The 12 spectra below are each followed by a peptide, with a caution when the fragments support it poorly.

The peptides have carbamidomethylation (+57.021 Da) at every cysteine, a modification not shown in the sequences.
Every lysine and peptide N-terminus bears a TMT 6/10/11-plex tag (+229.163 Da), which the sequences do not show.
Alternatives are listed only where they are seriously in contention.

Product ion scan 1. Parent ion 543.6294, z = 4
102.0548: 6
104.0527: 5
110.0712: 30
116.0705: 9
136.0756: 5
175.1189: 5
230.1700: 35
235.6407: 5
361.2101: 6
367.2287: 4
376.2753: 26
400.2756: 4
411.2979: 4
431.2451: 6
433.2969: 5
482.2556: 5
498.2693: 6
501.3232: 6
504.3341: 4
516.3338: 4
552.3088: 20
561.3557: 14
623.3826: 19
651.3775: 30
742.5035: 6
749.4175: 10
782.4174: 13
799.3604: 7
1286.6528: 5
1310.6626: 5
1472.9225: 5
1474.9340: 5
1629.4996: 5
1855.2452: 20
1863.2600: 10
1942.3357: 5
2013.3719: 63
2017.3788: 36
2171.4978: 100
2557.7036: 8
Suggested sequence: KQKKPLVGK [90%]
Mods: only the fixed ones; Mass error: -0.9 ppm; Share of listed intensity explained: 30%; Bond coverage: 3 of 8; Organism: Homo sapiens
Fragment assignments:
230.1700	cleaved tag
376.2753	y1
433.2969	y2
742.5035	y5
2171.4978	parent

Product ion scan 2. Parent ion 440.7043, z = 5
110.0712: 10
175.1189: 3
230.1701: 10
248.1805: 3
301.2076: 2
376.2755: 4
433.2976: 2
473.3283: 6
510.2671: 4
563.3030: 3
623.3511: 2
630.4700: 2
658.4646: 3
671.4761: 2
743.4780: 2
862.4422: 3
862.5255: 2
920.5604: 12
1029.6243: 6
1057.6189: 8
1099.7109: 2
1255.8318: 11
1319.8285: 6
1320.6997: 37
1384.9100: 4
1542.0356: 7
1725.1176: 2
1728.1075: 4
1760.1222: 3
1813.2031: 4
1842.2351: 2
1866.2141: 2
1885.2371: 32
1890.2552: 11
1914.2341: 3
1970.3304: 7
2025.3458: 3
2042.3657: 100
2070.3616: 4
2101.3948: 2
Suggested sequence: AKPVKASKPK [90%]
Mods: only the fixed ones; Mass error: -0.1 ppm; Share of listed intensity explained: 10%; Bond coverage: 4 of 9; Organism: Homo sapiens
Fragment assignments:
230.1701	cleaved tag
301.2076	b1
376.2755	y1
473.3283	y2
630.4700	a2
658.4646	b2
1542.0356	y8

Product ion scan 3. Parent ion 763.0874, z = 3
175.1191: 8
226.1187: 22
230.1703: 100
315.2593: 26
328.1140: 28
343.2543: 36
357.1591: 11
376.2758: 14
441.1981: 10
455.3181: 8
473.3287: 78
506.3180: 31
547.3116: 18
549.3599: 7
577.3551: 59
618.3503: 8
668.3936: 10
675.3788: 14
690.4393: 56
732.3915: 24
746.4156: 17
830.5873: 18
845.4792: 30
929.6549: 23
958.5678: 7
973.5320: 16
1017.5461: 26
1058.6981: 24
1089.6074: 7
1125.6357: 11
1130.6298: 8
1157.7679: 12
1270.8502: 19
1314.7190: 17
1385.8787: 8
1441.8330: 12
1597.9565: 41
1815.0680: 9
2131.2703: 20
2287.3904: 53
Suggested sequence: VAM(ox)ANIQPQMLVAGATSIAR [99%]
Mods: oxidation on M3; Mass error: +0.6 ppm; Share of listed intensity explained: 29%; Bond coverage: 10 of 19; Organism: Homo sapiens
Fragment assignments:
175.1191	y1
230.1703	cleaved tag
547.3116	b3
618.3503	b4
668.3936	b5-CH4SO
675.3788	y7
732.3915	b5
746.4156	y8
845.4792	b6
958.5678	y10
973.5320	b7
1089.6074	y11
1314.7190	y13

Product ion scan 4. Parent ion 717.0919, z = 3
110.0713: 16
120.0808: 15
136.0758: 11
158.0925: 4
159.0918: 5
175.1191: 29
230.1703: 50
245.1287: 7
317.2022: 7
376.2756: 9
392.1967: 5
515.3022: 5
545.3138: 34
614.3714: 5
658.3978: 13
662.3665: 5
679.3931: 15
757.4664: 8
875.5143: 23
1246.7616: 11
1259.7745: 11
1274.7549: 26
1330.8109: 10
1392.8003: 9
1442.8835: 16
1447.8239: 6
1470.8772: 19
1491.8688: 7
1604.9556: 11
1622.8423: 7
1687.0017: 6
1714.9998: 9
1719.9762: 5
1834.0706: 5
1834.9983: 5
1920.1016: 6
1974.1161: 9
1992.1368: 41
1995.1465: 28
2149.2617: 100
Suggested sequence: SLDIVCKPVPFFLR [99%]
Mods: only the fixed ones; Mass error: +0.2 ppm; Share of listed intensity explained: 70%; Bond coverage: 9 of 13; Organism: Homo sapiens
Fragment assignments:
120.0808	Imm-F
158.0925	y1-NH3
175.1191	y1
230.1703	cleaved tag
317.2022	b1
392.1967	internal-PFF
545.3138	b3
658.3978	b4
662.3665	y5-NH3
679.3931	y5
757.4664	b5
875.5143	y7
1246.7616	a7
1274.7549	b7
1392.8003	y9
1442.8835	a9
1470.8772	b9
1491.8688	y10
1604.9556	y11
1687.0017	a11
1714.9998	b11
1719.9762	y12
2149.2617	parent

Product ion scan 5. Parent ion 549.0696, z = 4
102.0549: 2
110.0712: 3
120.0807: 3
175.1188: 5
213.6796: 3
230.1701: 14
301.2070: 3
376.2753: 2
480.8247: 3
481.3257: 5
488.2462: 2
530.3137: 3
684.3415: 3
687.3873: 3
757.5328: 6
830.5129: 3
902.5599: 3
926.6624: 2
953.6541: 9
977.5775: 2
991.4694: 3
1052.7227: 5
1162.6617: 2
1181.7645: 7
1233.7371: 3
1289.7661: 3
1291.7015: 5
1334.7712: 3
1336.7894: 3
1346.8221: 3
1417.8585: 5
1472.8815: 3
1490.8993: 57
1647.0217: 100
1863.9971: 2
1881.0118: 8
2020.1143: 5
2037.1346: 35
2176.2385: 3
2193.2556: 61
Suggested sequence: KNEFQGELEKQR [90%]
Mods: only the fixed ones; Mass error: -1.3 ppm; Share of listed intensity explained: 25%; Bond coverage: 5 of 11; Organism: Homo sapiens
Fragment assignments:
102.0549	Imm-E
120.0807	Imm-F
175.1188	y1
230.1701	cleaved tag
830.5129	b3
902.5599	y5
977.5775	b4
1162.6617	b6
1291.7015	b7
2193.2556	parent

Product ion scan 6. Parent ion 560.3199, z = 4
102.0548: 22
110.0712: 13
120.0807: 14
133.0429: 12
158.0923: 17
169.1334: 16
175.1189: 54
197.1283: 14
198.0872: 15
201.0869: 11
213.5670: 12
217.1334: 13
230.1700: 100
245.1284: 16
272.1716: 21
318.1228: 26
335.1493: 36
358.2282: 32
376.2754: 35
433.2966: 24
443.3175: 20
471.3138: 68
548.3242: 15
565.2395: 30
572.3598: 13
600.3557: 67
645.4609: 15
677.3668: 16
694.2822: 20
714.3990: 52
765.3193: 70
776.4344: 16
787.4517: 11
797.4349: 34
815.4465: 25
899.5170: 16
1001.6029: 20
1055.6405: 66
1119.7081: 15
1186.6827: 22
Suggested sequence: IKGEDANAAACFKR [60%]
Fragment assignments:
102.0548	Imm-E
120.0807	Imm-F
133.0429	Imm-C(cam)
158.0923	y1-NH3
175.1189	y1
230.1700	cleaved tag
1001.6029	b5
1186.6827	b7

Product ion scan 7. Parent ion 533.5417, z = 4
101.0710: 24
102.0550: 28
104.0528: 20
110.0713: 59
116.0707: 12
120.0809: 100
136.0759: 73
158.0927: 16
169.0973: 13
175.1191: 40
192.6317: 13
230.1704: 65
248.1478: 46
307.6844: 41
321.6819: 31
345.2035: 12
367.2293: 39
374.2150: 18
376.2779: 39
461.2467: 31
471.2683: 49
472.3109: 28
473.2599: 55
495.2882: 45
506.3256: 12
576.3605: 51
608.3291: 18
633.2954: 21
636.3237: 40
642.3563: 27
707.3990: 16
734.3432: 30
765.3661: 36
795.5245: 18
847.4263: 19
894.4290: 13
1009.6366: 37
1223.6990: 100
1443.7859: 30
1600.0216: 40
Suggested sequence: HKAPGSADYGFAPAAGR [90%]
Mods: only the fixed ones; Mass error: +0.0 ppm; Share of listed intensity explained: 34%; Bond coverage: 5 of 16; Organism: Homo sapiens
Fragment assignments:
110.0713	Imm-H
120.0809	Imm-F
136.0759	Imm-Y
158.0927	y1-NH3
175.1191	y1
230.1704	cleaved tag
367.2293	b1
374.2150	y4
471.2683	y5
795.5245	b3

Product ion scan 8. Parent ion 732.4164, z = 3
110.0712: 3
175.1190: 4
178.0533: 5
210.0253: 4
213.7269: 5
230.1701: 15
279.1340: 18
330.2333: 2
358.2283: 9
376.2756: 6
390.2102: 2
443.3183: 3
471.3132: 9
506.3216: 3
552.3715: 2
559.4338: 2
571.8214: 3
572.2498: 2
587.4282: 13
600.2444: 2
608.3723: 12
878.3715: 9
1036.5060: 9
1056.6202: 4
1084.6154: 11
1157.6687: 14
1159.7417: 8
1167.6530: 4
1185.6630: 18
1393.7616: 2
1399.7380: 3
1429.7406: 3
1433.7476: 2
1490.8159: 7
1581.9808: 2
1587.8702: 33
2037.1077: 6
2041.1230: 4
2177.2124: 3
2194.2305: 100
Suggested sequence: QIHPPKPGVYTETNR [99%]
Mods: only the fixed ones; Mass error: +0.4 ppm; Share of listed intensity explained: 33%; Bond coverage: 8 of 14; Organism: Homo sapiens
Fragment assignments:
110.0712	Imm-H
175.1190	y1
230.1701	cleaved tag
330.2333	a1
358.2283	b1
390.2102	y3
443.3183	a2
471.3132	b2
552.3715	internal-PPK
608.3723	b3
1036.5060	y9
1159.7417	b6
1393.7616	y10
1490.8159	y11
1587.8702	y12

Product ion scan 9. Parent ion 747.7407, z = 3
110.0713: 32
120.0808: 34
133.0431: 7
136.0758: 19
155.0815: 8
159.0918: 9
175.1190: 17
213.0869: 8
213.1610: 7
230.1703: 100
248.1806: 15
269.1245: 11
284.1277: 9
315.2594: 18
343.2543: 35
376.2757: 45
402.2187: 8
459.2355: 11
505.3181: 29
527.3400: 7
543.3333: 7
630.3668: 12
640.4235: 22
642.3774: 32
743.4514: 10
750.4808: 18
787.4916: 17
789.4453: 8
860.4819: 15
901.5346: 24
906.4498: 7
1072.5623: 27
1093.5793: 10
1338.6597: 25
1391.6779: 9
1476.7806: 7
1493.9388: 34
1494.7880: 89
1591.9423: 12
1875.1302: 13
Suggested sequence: LPSLFNPGNPDAFHEK [99%]
Mods: only the fixed ones; Mass error: +0.3 ppm; Share of listed intensity explained: 57%; Bond coverage: 11 of 15; Organism: Homo sapiens
Fragment assignments:
110.0713	Imm-H
120.0808	Imm-F
155.0815	internal-PG
213.0869	internal-PD
230.1703	cleaved tag
269.1245	internal-NPG
315.2594	a1
343.2543	b1
376.2757	y1
505.3181	y2
527.3400	b3
640.4235	b4
642.3774	y3
787.4916	b5
789.4453	y4
860.4819	y5
901.5346	b6
1072.5623	y7

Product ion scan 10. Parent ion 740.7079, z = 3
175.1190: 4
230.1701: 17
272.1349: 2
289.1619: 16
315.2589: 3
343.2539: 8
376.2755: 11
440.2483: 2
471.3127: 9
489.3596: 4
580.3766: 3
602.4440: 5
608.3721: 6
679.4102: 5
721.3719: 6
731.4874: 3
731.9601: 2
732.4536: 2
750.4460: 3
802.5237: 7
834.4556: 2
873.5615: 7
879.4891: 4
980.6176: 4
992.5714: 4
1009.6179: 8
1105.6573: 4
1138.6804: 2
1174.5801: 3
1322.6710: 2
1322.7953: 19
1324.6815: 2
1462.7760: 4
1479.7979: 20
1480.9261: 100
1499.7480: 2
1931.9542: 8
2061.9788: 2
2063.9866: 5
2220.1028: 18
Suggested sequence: YQAEIPDRLVEGESDNR [90%]
Mods: only the fixed ones; Mass error: -0.1 ppm; Share of listed intensity explained: 23%; Bond coverage: 5 of 16; Organism: Homo sapiens
Fragment assignments:
175.1190	y1
230.1701	cleaved tag
272.1349	y2-NH3
289.1619	y2
721.3719	b4
834.4556	b5
1174.5801	y10
1499.7480	y13
1931.9542	b15
2220.1028	parent

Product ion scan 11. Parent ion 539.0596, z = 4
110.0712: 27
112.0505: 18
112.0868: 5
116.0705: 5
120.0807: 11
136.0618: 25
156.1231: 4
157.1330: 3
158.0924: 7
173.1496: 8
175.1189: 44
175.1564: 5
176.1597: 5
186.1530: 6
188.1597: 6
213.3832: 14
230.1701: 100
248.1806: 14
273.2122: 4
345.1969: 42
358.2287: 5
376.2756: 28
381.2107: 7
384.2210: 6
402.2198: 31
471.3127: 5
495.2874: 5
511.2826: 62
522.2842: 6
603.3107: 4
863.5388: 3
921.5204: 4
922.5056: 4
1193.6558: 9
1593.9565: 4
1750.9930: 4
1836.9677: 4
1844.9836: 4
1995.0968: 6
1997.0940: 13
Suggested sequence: FKETNDKAELDR [90%]
Mods: only the fixed ones; Mass error: -0.2 ppm; Share of listed intensity explained: 33%; Bond coverage: 5 of 11; Organism: Homo sapiens
Fragment assignments:
112.0868	Imm-R-NH3
120.0807	Imm-F
158.0924	y1-NH3
175.1189	y1
230.1701	cleaved tag
603.3107	y5
863.5388	b3
1193.6558	b6
1750.9930	b9

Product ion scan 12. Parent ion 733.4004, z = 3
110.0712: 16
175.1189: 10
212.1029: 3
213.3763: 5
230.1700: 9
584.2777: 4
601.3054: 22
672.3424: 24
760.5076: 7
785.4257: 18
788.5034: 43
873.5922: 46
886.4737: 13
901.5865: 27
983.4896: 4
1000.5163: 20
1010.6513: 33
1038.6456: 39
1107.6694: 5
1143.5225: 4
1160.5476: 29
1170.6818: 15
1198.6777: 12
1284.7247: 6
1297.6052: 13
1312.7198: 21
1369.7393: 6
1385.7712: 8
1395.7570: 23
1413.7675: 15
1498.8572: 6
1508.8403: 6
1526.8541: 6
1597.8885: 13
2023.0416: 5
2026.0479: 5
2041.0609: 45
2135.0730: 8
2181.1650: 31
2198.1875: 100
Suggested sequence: KSNIHCNTIAPNAGSR [99%]
Mods: only the fixed ones; Mass error: +0.1 ppm; Share of listed intensity explained: 85%; Bond coverage: 9 of 15; Organism: Homo sapiens
Fragment assignments:
110.0712	Imm-H
175.1189	y1
212.1029	internal-PN
230.1700	cleaved tag
584.2777	y6-NH3
601.3054	y6
672.3424	y7
760.5076	a3
785.4257	y8
788.5034	b3
873.5922	a4
886.4737	y9
901.5865	b4
983.4896	y10-NH3
1000.5163	y10
1010.6513	a5
1038.6456	b5
1143.5225	y11-NH3
1160.5476	y11
1170.6818	a6
1198.6777	b6
1284.7247	a7
1297.6052	y12
1312.7198	b7
1385.7712	a8
1395.7570	b8-H2O
1413.7675	b8
1498.8572	a9
1508.8403	b9-H2O
1526.8541	b9
1597.8885	b10
2198.1875	parent

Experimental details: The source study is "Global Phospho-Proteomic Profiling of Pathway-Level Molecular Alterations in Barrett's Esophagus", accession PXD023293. organism=Homo sapiens. Enzyme: trypsin. Recorded on Q Exactive HF-X. Fragments with a clear isotope pattern were recalculated as singly charged ions.